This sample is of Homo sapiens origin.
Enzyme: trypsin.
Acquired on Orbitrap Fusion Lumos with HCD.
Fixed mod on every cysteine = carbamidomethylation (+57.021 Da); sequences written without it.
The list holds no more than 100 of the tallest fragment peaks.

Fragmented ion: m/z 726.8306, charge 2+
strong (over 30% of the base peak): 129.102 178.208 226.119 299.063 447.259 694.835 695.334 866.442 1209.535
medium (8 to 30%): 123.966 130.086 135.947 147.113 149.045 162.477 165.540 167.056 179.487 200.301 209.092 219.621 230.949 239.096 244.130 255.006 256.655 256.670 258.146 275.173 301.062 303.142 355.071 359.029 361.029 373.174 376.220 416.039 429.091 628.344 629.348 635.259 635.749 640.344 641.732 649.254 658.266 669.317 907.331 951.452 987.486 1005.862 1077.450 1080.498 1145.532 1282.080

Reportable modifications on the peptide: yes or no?
Yes, this peptide has oxidation on M6.

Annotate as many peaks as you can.
129.102 y1-H2O | 130.086 y1-NH3 | 147.113 y1 | 226.119 b2-H2O | 244.130 b2 | 258.146 y2-NH3 | 275.173 y2 | 373.174 b3 | 376.220 y3 | 447.259 y4 | 669.317 y11^2 | 694.835 precursor-CH4SO^2 | 695.334 precursor-CH4SO^2+i | 907.331 b7 | 951.452 y8 | 1077.450 b9 | 1080.498 y9 | 1145.532 y10-CH4SO | 1209.535 y10

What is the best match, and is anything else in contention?
DKEEEM[Oxidation]EVATQK
P(correct): 0.99

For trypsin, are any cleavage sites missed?
The chain stayed uncut after K2, which makes 1.

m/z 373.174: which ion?
The ion observed at m/z 373.174 is b3. It represents the first 3 residues (DKE), charge 1+.